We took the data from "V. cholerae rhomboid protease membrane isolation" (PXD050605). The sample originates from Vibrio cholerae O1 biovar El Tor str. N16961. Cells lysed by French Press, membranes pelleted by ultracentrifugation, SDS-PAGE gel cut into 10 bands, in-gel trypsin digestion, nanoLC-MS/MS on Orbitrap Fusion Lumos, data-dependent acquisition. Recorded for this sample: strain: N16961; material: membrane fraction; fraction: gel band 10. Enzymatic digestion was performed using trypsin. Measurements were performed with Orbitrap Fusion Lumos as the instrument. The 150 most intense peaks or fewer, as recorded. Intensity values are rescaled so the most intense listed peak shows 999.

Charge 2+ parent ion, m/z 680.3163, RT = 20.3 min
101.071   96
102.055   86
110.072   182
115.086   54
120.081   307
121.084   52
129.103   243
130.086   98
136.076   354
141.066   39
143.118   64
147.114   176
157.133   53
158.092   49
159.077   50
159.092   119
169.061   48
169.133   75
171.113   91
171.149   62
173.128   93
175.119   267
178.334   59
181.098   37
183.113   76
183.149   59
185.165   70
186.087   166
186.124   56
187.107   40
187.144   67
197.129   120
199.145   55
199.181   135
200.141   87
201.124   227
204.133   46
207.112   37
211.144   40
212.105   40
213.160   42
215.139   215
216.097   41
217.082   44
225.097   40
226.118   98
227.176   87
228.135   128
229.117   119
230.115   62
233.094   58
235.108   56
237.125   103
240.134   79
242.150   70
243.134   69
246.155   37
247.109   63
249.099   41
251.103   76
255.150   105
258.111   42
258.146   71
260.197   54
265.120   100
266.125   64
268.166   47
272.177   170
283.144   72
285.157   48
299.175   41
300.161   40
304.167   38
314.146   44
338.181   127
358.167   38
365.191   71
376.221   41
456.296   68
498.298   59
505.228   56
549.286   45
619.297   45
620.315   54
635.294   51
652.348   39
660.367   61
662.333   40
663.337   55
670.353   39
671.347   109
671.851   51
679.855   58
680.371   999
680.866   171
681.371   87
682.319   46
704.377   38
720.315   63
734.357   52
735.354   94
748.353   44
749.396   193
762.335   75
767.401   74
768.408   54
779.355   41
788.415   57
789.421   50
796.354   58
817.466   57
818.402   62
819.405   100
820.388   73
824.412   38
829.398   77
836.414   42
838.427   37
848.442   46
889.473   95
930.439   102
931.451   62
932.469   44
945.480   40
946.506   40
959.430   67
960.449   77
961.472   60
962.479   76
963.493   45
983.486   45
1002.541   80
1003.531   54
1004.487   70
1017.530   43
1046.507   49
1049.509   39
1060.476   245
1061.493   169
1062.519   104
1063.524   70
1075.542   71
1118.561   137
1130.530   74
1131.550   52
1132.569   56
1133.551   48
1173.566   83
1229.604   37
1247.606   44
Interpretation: WLTYNTQDYR
Assignment confidence: fairly high
Modifications: none | Monoisotopic mass: 1358.6255 Da | Precursor error: -5.5 ppm | Explained intensity: 14% | Backbone bonds with an ion: 7 of 9 | Organism: Vibrio cholerae | Observed mass: 1358.618 Da
Annotation:
- 136.076: imm Y
- 175.119: y_1
- 1060.476: y_8
- 272.177: a_2
- 338.181: y_2
- 159.092: imm W
- 101.071: imm Q
- 1173.566: y_9
- 762.335: b_6-NH3
- 959.430: y_7
- 796.354: y_6
- 158.092: y_1-NH3
- 682.319: y_5